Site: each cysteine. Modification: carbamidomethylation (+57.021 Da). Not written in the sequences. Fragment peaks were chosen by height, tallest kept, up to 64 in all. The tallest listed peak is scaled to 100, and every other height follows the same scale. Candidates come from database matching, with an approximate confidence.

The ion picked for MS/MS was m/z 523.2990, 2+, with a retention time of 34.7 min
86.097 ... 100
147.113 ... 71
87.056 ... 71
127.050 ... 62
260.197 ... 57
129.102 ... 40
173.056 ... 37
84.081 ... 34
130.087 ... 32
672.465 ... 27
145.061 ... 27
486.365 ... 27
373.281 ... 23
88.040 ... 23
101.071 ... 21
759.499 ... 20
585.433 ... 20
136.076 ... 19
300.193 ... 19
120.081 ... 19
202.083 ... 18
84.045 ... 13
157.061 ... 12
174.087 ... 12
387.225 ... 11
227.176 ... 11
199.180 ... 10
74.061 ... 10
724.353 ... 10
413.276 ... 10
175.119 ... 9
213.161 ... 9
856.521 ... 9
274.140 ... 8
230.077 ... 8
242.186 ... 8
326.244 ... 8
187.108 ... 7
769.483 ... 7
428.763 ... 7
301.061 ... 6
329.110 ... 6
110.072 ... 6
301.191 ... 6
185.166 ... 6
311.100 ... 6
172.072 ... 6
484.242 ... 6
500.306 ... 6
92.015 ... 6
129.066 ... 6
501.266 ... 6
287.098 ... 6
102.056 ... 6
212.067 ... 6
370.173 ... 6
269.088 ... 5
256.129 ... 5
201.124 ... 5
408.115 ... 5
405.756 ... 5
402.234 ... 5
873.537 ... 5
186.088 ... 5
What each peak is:
imm K-NH3 84.081
imm L/I 86.097
imm N 87.056
imm D 88.040
y1-H2O 129.102
y1-NH3 130.087
a2 145.061
y1 147.113
b2 173.056
int(NS-CO) 174.087
int(VL-CO) 185.166
int(SV) 187.108
int(LI-CO) 199.180
int(NS) 202.083
int(VL) 213.161
int(LI) 227.176
int(DN) 230.077
y2-H2O 242.186
int(SSV-H2O) 256.129
y2 260.197
b3-H2O 269.088
int(SSV) 274.140
b3 287.098
int(SVL) 300.193
int(VLI) 326.244
y3 373.281
int(SSVL) 387.225
int(SVLI) 413.276
y8-NH3^2+ 428.763
y4 486.365
y5 585.433
y6 672.465
y7 759.499
y8-NH3 856.521
y8 873.537
Peptide: GDNSSVLIIK
Certainty: 0.99
Theoretical neutral mass: 1044.5815 Da | Neutral mass: 1044.583 Da

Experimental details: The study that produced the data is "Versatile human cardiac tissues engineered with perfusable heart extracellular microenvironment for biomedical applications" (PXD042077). The biological material was derived from Sus scrofa domesticus. The digest was prepared with trypsin. The mass spectrometer used was Q Exactive HF, with HCD as the fragmentation method.